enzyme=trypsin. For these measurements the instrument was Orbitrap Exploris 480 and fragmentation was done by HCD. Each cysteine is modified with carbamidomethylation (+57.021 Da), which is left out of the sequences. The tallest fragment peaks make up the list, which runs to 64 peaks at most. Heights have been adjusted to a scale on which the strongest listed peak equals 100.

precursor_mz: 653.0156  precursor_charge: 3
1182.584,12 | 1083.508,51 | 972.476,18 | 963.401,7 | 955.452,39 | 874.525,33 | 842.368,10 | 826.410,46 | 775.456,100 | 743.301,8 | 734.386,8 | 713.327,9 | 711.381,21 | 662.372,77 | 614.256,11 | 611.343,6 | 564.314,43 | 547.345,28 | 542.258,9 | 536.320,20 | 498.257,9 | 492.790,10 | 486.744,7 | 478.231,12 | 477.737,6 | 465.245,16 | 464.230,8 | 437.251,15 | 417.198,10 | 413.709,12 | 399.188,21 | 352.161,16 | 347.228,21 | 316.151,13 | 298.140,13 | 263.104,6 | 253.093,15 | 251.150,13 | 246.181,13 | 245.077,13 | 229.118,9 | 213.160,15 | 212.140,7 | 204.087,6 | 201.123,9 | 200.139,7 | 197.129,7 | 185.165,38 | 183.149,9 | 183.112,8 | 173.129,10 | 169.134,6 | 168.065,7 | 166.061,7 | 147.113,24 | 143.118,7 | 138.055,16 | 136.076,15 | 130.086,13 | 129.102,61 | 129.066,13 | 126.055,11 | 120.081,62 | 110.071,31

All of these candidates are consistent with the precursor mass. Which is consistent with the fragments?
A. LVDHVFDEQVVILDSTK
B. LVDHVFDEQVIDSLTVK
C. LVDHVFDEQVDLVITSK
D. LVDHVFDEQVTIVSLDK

B

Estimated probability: 99%
Fragment ions: immonium H = 110.071; immonium F = 120.081; y(1)-H2O = 129.102; y(1)-NH3 = 130.086; y(1) = 147.113; int. SL-CO = 173.129; int. SL-H2O = 183.112; a(2) = 185.165; int. SL = 201.123; b(2) = 213.160; int. ID = 229.118; int. DE = 245.077; y(2) = 246.181; int. DH = 253.093; int. FD = 263.104; int. IDS-H2O = 298.140; int. IDS = 316.151; y(3) = 347.228; int. VDH = 352.161; b(7)^2+ = 413.709; int. DSLT = 417.198; a(4) = 437.251; b(4) = 465.245; b(8)^2+ = 478.231; y(9)-H2O^2+ = 492.790; a(5) = 536.320; b(9)^2+ = 542.258; y(5) = 547.345; b(5) = 564.314; y(6) = 662.372; b(6) = 711.381; y(7) = 775.456; b(7) = 826.410; y(8) = 874.525; b(8) = 955.452; b(9) = 1083.508; b(10) = 1182.584